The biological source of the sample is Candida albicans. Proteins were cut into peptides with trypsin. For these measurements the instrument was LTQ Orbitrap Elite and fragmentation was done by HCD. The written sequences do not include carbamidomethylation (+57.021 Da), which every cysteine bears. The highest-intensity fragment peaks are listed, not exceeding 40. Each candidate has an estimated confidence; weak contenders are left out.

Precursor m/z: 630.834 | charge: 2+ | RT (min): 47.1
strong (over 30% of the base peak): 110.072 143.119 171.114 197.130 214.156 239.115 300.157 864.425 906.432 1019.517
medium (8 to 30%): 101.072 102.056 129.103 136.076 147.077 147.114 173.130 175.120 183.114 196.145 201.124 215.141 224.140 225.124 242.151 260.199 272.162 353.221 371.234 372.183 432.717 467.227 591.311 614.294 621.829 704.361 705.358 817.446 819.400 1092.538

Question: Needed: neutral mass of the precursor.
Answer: 1259.653 Da. Working: subtract the proton mass 1.00728 from the m/z, then multiply by 2.

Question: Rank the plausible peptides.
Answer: QLLSNNSSLER
Assignment confidence: near certain

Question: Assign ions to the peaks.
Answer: 906.432 -> y(8) | 214.156 -> a(2) | 1019.517 -> y(9) | 175.120 -> y(1) | 621.829 -> prec-H2O++ | 705.358 -> y(6) | 224.140 -> b(2)-H2O | 242.151 -> b(2) | 819.400 -> y(7) | 102.056 -> E immonium | 101.072 -> a(1) | 591.311 -> y(5) | 225.124 -> b(2)-NH3

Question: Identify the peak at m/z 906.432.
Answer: Ion y(8) is the peak at m/z 906.432: the last 8 residues (SNNSSLER), charge 1+.